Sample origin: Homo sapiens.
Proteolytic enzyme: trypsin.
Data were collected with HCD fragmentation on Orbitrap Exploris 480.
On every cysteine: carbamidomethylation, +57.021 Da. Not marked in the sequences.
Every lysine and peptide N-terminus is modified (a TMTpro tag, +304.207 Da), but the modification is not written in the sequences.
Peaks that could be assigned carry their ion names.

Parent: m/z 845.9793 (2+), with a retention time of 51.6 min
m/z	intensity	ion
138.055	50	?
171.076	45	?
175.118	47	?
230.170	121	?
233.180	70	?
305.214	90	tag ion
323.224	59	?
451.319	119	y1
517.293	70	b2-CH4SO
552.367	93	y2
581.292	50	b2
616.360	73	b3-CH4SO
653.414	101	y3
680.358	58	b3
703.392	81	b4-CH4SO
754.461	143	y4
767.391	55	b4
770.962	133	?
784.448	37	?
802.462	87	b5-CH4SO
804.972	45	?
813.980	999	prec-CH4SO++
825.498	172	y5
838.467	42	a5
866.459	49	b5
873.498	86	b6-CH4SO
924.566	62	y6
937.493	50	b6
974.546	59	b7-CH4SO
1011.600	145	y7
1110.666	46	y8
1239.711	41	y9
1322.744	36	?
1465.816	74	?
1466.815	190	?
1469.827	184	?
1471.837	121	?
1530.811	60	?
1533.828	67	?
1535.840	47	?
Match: M(+15.99)EVSVATTTK
Match confidence: high
Lower-ranked matches: -
Share of listed intensity explained: 67%
Cleavages seen: 9 of 9
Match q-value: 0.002
Protein match: Apolipoprotein B-100 (APOB, P04114)
Neutral mass: 1689.944 Da
Peptide ends: one end was not made by the enzyme
Stretches of unproven order: none